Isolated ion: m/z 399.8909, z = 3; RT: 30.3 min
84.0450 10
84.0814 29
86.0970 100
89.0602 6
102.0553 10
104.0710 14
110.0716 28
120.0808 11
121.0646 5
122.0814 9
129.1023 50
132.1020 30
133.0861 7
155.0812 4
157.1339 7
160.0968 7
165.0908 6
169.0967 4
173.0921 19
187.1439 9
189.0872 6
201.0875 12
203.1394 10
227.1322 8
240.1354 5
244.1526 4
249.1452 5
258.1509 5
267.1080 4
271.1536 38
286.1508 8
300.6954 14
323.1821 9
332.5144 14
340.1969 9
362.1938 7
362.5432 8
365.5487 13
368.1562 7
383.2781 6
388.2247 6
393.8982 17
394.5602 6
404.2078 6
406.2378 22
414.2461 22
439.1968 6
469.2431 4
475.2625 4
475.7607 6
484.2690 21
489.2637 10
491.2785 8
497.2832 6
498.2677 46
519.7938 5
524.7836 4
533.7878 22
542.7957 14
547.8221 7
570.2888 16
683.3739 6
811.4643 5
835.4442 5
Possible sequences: {"REKTLTEHAL": 0.99}
PTMs: none
Molecular formula: C51H88N16O17
Calculated monoisotopic mass: 1196.6513 Da
Explained intensity: 47%
Bond coverage: 8 of 9
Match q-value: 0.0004
Protein: Zinc finger protein 324A (ZNF324, O75467)
Residues: 175-184
Taxon: Homo sapiens
Precursor neutral mass: 1196.651 Da
Stretches of unproven order: R1-E2
Ions assigned:
Imm-E-H2O 84.0450
Imm-K-NH3 84.0814
Imm-L/I 86.0970
Imm-E 102.0553
Imm-H 110.0716
y_1 132.1020
y_2 203.1394
b_4-H2O++ 249.1452
b_4++ 258.1509
b_2 286.1508
y_3 340.1969
TEH internal 368.1562
b_3 414.2461
TEHA internal 439.1968
y_4 469.2431
b_8-H2O++ 489.2637
b_4-H2O 497.2832
b_8++ 498.2677
b_9-H2O++ 524.7836
b_9++ 533.7878
y_5 570.2888
y_6 683.3739

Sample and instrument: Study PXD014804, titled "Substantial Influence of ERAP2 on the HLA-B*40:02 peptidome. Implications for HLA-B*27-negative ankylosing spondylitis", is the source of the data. The sample derives from Homo sapiens. The sample: strain: HMy2.C1R transfected with HLA-B*40:02; material: B lymphoblastoid cells; extract: HLA class I-bound peptides (W6/32 immunoaffinity, acid elution). Measurement was carried out with no protease digestion. Fragmentation by HCD; spectra measured on Q Exactive.